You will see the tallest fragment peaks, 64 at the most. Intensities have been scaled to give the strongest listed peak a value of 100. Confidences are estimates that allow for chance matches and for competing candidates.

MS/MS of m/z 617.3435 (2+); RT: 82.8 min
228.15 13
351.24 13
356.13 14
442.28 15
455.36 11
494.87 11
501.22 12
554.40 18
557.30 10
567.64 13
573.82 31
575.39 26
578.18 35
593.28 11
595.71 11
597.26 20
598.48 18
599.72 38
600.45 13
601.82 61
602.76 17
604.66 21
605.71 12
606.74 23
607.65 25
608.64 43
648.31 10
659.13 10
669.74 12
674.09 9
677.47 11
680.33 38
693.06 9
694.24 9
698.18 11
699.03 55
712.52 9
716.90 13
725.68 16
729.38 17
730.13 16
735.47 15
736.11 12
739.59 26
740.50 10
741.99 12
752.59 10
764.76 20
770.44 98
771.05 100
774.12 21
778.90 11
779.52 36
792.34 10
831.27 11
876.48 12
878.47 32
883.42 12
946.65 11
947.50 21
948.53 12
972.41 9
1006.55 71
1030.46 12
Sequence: VQQVVSEIFGK
Match confidence: secure, 99%
Cleavages seen: 7 of 10
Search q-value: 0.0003
Order not shown by the fragments: V1-Q2, F9-K11
What each peak is: y(3) at 351.24, y(5) at 593.28, y(6) at 680.33, y(7) at 779.52, y(8) at 878.47, y(9) at 1006.55, b(2) at 228.15, b(3) at 356.13, b(4) at 455.36, b(5) at 554.40, b(7) at 770.44, b(8) at 883.42, parent-H2O++ at 608.64

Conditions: Origin (species): Lathyrus oleraceus. Roots ground frozen, phenol extraction with methanol/ammonium acetate precipitation, TCEP/iodoacetamide, trypsin digestion, C18 stage-tip cleanup; label-free nanoLC (PepMap C18) DDA on LTQ-Orbitrap XL. Experimental condition: strain: k-3358 (low responsive); material: root; treatment: non-inoculated control; time: 4 weeks growth; medium: non-sterile soil. The sample was digested using trypsin. Note that fragmentation was by CID. Expect fragment mass errors of up to 0.5 m/z.